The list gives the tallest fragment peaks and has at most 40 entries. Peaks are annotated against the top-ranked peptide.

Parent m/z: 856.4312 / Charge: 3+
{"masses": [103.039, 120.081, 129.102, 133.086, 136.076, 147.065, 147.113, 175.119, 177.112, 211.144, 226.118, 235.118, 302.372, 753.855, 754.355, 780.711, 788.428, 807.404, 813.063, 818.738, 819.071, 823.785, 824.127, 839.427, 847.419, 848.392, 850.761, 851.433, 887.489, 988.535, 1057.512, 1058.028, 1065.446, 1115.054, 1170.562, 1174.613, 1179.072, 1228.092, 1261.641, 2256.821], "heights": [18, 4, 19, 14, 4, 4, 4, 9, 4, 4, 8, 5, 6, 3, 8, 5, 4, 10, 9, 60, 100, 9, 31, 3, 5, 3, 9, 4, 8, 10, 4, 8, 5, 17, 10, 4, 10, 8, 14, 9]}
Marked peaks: immonium F = 120.081; immonium Y = 136.076; y1 = 175.119; b2 = 211.144; y6 = 788.428; precursor-NH3(3+) = 850.761; y7 = 887.489; y8 = 988.535; y17(2+) = 1057.512; b9 = 1065.446; y18(2+) = 1115.054; y19-NH3(2+) = 1170.562; y9 = 1174.613; y19(2+) = 1179.072; y10 = 1261.641
Ranking:
1. IPQDGDYEFLKSWTVEDLQKR: confident
Modified residues: none; Calculated monoisotopic mass: 2566.2704 Da; Bonds covered: 10 of 20; Species: Homo sapiens; Precursor neutral mass: 2566.272 Da; Order taken from the database: I1-P2, G5-F9, L10-K11, E16-K20

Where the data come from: Sample source (organism): Homo sapiens. Recorded for this sample: material: cultured breast cancer cells. Proteolytic enzyme: trypsin. Note that fragmentation was by HCD.